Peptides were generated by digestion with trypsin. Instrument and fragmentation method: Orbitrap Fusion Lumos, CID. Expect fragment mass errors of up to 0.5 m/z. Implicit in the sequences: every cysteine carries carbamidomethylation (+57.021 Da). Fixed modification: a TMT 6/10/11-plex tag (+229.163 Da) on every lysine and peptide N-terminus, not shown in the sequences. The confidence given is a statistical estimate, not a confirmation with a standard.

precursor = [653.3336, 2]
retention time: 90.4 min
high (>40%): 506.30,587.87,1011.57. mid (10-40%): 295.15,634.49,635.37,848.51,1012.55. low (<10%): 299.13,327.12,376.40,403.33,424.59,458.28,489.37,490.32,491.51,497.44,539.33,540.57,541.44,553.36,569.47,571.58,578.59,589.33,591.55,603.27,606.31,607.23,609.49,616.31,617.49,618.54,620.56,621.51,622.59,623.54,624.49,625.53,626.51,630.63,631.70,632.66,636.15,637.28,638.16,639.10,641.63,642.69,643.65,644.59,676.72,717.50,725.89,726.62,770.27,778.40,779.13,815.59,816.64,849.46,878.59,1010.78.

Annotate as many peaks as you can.
295.15 [y2+ +YI] | 458.28 [y3+ +Y] | 589.33 [y4+ +M] | 489.37 [b3+ +AST] | 717.50 [b5+ +DL] | 848.51 [b6+ +M] | 1011.57 [b7+ +Y] | 644.59 [p-H2O++] | 849.46 [b6+ iso1] | 1012.55 [b7+ iso1]

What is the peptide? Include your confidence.
ASTDLMYYI
Probability correct: 0.98